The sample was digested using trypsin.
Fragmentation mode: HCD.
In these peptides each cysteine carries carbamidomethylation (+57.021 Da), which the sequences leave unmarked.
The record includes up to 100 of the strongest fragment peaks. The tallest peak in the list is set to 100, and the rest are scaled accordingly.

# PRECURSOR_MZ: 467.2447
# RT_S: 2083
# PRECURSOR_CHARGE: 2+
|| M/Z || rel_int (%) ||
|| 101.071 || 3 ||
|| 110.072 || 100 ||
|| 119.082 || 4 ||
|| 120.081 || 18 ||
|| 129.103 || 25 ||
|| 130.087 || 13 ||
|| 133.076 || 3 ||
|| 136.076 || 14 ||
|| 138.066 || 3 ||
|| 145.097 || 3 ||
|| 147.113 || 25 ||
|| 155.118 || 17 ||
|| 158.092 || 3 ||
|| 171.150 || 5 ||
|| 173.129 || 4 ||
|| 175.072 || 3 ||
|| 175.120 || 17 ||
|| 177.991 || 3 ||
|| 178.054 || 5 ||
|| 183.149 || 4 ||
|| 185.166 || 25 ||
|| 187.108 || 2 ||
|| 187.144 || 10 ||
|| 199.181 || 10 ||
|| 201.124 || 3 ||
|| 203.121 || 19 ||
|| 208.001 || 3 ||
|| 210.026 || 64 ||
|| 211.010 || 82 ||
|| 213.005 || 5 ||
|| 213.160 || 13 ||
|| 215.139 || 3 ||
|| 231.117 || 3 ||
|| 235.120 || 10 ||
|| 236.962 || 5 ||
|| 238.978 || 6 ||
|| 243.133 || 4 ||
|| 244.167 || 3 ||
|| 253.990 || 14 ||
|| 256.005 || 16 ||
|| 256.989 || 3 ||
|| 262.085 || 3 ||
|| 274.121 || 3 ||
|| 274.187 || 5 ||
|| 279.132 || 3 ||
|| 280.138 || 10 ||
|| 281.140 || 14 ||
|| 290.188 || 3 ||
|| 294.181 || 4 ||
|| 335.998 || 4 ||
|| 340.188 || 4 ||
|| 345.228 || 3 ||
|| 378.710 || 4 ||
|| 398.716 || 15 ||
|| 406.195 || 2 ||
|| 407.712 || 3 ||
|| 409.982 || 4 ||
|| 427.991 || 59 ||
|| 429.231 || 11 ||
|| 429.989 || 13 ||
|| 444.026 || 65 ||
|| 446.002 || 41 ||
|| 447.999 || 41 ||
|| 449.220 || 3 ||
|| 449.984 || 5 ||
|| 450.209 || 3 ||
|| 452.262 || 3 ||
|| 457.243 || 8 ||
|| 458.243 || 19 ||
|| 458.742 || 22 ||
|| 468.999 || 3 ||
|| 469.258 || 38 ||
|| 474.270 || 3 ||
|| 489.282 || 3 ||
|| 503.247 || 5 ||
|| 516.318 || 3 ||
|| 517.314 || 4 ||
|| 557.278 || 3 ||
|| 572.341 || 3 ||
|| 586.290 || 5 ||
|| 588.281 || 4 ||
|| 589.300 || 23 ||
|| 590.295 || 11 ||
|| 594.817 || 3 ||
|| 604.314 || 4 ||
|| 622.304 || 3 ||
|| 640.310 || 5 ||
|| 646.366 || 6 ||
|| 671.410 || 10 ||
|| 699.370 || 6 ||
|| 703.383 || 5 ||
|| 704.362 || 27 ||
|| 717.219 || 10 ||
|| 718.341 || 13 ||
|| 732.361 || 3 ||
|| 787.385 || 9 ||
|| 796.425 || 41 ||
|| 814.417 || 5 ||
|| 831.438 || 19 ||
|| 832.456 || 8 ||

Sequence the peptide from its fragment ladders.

The neutral mass calculated from the precursor m/z 467.2447 and charge 2+ is 932.475 Da.

The y series is read from the C-terminus and starts from water plus a proton (19.018):
y1 147.113: +128.095 = K
y2 294.181: +147.068 = F
y3 457.243: +163.062 = Y
y4 586.290: +129.047 = E
y5 699.370: +113.080 = L/I
y6 796.425: +97.055 = P
From the last y ion to the intact peptide (MH+): 137.06 = H

b series, read from the N-terminus, starting from a proton (1.007):
b2 235.120: +234.113 = a gap (could be A + Y, or F + S, or H + P, in either order)
b? 640.310: +405.190 = an unread stretch
b? 787.385: +147.075 = F
Subtract the last b ion from the whole peptide (MH+, less water): 128.09 = K

The spectrum matches HPIEYFK, whose calculated mass is 932.476 Da. The ladders do not distinguish L from I.

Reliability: near certain, 99%
Assignments:
147.11 → y1
294.18 → y2
457.24 → y3
586.29 → y4
699.37 → y5
796.43 → y6
398.72 → y6++
235.12 → b2
640.31 → b5
787.39 → b6
129.10 → y1-H2O
130.09 → y1-NH3
622.30 → b5-H2O
458.24 → precursor-H2O++
340.19 → PIE internal
406.20 → IEY internal
503.25 → PIEY internal
110.07 → imm(H)
120.08 → imm(F)
136.08 → imm(Y)
458.74 → precursor-H2O++ M+1